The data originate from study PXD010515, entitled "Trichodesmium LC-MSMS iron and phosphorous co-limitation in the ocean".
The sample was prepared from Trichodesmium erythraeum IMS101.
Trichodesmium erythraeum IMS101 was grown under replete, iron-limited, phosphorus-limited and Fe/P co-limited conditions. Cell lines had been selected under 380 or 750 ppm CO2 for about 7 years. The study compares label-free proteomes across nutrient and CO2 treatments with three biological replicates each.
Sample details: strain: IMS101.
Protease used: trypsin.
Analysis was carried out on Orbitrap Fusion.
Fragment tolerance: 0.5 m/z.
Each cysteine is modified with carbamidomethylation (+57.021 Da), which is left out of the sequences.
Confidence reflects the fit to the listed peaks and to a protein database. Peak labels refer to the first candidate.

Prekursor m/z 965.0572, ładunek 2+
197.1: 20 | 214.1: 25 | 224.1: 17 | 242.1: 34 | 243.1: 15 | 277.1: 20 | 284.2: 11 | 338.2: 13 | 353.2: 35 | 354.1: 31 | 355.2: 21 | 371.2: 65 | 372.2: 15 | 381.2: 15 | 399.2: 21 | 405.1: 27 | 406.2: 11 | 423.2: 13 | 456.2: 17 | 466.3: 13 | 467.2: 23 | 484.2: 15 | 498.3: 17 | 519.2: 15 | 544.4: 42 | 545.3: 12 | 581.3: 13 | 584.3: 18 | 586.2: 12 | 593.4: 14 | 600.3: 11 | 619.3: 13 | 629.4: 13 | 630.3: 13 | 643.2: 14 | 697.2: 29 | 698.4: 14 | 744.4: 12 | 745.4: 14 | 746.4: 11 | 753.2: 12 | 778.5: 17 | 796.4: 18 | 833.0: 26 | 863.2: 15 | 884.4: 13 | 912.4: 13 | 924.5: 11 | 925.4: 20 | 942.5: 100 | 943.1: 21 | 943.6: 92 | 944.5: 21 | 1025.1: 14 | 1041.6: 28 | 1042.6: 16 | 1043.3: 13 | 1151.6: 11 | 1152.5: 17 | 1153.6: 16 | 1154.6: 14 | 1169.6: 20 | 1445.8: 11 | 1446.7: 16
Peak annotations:
- y_5, 544.4
- y_6 +V, 643.2
- y_7 +T, 744.4
- y_8^2+ +T, 423.2
- y_9 +P, 942.5
- y_10 +V, 1041.6
- y_11 +Q, 1169.6
- y_13 +YL, 1445.8
- b_2 +QL, 242.1
- b_3 +E, 371.2
- b_4 +I, 484.2
- y_9-H2O, 924.5
- y_11-H2O, 1151.6
- b_2-H2O, 224.1
- b_3-H2O, 353.2
- b_4-H2O, 466.3
- b_4-NH3, 467.2
- a_2, 214.1
- a_4, 456.2
- a_5, 619.3
- b_3 M+1, 372.2
- y_5 M+1, 545.3
- y_10 M+1, 1042.6
Assignment: QLEIYLQVPTTVGQLVK
Match confidence: secure, 99%
Share of listed intensity explained: 43%
Bonds covered: 10 of 16
Organism: Trichodesmium erythraeum
Order taken from the database: Q1-L2, Y5-L6, G13-K17